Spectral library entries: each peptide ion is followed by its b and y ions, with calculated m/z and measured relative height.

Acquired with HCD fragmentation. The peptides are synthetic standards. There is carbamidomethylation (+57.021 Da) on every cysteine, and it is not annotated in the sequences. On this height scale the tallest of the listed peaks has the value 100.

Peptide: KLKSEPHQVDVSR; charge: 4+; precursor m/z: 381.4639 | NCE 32
  175.119[33] y1+
  181.113[1] y3++
  242.186[11] b2+
  262.151[100] y2+
  274.161[25] b7+++
  316.847[1] b8+++
  361.219[77] y3+
  370.281[2] b3+
  410.737[28] b7++
  420.720[12] y7++
  469.246[16] y8++
  474.767[9] b8++
  476.246[80] y4+
  575.315[27] y5+
  577.283[13] y10++
  581.814[2] b10++
  586.356[2] b5+
  641.331[3] y11++
  703.373[16] y6+
  840.432[3] y7+
  937.485[2] y8+

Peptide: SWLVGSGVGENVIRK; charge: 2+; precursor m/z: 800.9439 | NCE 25
  274.119[75] b2+
  387.203[88] b3+
  486.271[12] b4+
  558.312[12] y11++
  607.846[38] y12++
  664.388[50] y13++
  815.473[38] y7+
  971.563[25] y9+
  1058.595[25] y10+
  1115.617[100] y11+
  1214.685[38] y12+

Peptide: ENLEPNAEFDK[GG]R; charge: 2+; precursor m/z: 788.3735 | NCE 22
  175.119[1] y1+
  244.093[10] b2+
  357.177[13] b3+
  417.257[5] y2+
  486.219[23] b4+
  532.284[2] y3+
  545.767[26] y8++
  610.289[4] y9++
  666.831[6] y10++
  679.352[5] y4+
  808.395[7] y5+
  879.432[3] y6+
  1090.528[100] y8+
  1219.570[10] y9+
  1332.654[3] y10+

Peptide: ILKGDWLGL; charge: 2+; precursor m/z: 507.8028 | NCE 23
  132.102[24] y1+
  189.123[100] y2+
  227.175[19] b2+
  302.207[8] y3+
  355.270[2] b3+
  357.203[2] b6++
  413.745[7] b7++
  442.255[13] b8++
  488.287[3] y4+
  527.319[6] b5+
  660.335[2] y6+
  713.398[34] b6+
  788.430[59] y7+
  826.482[99] b7+
  883.504[37] b8+
  901.514[23] y8+

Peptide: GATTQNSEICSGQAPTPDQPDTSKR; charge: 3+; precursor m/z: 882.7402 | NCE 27
  129.066[6] b2+
  175.119[5] y1+
  230.114[31] b3+
  303.214[1] y2+
  331.161[12] b4+
  352.190[8] y6++
  390.246[3] y3+
  416.220[7] y7++
  459.220[6] b5+
  491.294[12] y4+
  522.259[82] y9++
  572.783[6] y10++
  573.263[7] b6+
  606.321[2] y5+
  621.310[75] y11++
  656.828[29] y12++
  660.295[3] b7+
  703.373[34] y6+
  720.857[2] y13++
  749.368[8] y14++
  789.337[5] b8+
  792.884[18] y15++
  831.432[25] y7+
  872.900[43] y16++
  902.421[7] b9+
  929.442[33] y17++
  946.459[2] y8+
  993.963[29] y18++
  1037.479[49] y19++
  1043.512[34] y9+
  1062.452[2] b10+
  1094.500[100] y20++
  1144.559[6] y10+
  1158.530[52] y21++
  1206.505[4] b12+
  1209.053[30] y22++
  1241.612[54] y11+
  1259.577[10] y23++
  1312.649[11] y12+
  1334.564[4] b13+
  1405.601[7] b14+
  1584.761[3] y15+
  1603.702[2] b16+

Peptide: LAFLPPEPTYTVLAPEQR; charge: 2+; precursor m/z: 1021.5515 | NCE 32
  175.119[2] y1+
  185.128[12] b2+
  303.178[7] y2+
  332.197[34] b3+
  445.281[2] b4+
  529.273[11] y4+
  600.310[7] y5+
  637.841[3] y11++
  713.394[5] y6+
  750.888[3] y13++
  799.415[100] y14++
  812.462[3] y7+
  913.510[4] y8+
  1076.573[2] y9+
  1274.674[19] y11+
  1403.717[3] y12+
  1500.769[12] y13+
  1597.822[33] y14+

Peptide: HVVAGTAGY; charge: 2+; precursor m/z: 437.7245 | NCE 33
  182.081[100] y1+
  237.135[43] b2+
  239.103[63] y2+
  310.140[2] y3+
  336.203[19] b3+
  407.240[12] b4+
  464.262[11] b5+
  565.309[19] b6+
  636.346[6] b7+
  693.368[8] b8+

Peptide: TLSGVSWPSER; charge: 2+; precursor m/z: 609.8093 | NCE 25
  175.119[2] y1+
  215.139[38] b2+
  302.171[11] b3+
  359.193[6] b4+
  391.194[3] y3+
  430.717[1] y7++
  458.261[10] b5+
  488.246[47] y4+
  502.743[11] y9++
  545.293[3] b6+
  559.285[2] y10++
  674.326[22] y5+
  731.372[3] b7+
  761.358[80] y6+
  860.426[11] y7+
  917.448[24] y8+
  1004.480[100] y9+